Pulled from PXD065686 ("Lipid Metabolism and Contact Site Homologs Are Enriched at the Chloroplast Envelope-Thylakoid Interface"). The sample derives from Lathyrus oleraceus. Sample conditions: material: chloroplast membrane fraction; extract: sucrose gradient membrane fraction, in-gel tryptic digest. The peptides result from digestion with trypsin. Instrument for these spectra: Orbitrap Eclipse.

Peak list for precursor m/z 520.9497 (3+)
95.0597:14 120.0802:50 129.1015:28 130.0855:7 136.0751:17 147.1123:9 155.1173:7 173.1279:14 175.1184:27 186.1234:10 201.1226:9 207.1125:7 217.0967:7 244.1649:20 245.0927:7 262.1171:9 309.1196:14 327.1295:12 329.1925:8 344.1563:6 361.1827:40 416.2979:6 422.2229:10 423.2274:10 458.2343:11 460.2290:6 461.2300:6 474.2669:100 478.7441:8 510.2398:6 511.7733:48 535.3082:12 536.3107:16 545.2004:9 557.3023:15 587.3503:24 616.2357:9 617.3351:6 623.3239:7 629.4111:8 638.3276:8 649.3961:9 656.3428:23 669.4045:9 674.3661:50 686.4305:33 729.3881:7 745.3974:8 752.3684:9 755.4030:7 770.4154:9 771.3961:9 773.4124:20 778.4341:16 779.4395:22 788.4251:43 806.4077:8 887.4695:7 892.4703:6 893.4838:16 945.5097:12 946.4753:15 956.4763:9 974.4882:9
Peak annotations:
175.1184 y1 +R
361.1827 y3 +GE
474.2669 y4 +I
587.3503 y5 +I
788.4251 y7 +NS
674.3661 y13++
773.4124 b9
974.4882 b11 +NS
344.1563 y3-NH3
770.4154 y7-H2O
771.3961 y7-NH3
755.4030 b9-H2O
956.4763 b11-H2O
478.7441 b11-H2O++
186.1234 a3
Proposed sequence: GGVGKSSTVNSIIGER (90%)
Elemental formula: C64H113N21O24; Precursor error: +0.3 ppm; Share of listed intensity explained: 37%; Cleavages seen: 6 of 15; From protein: Translocase of chloroplast 34 (TOC34, Q41009)